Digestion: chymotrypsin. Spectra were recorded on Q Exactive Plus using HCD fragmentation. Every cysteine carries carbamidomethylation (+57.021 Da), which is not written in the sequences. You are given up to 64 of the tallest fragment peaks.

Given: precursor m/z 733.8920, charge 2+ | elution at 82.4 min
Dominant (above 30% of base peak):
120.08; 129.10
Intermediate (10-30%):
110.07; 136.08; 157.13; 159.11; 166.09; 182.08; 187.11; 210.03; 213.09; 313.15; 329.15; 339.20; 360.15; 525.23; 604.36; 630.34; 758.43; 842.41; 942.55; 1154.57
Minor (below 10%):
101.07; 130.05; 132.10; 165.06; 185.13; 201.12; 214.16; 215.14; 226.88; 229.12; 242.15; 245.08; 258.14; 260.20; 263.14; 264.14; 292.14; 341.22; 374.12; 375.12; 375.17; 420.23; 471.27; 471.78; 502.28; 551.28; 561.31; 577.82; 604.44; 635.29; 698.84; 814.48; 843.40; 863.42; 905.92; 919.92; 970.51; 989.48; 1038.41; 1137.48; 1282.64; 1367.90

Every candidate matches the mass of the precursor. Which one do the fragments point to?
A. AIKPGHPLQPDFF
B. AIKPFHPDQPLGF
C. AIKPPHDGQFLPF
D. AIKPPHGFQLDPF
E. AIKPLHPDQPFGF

A

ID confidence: confident, 99%
Annotated peaks:
  166.09 y1+
  313.15 y2+
  525.23 y4+
  863.42 y7+
  1154.57 y10+
  1282.64 y11+
  185.13 b2+
  604.36 b6+
  814.48 b8+
  942.55 b9+
  471.78 b9++
  577.82 b11++
  635.29 y5-H2O+
  157.13 a2+
  292.14 internal PGH
  339.20 internal PLQ
  360.15 internal PDF
  420.23 internal KPGH
  502.28 internal PGHPL
  551.28 internal PLQPD
  101.07 immonium Q
  110.07 immonium H
  120.08 immonium F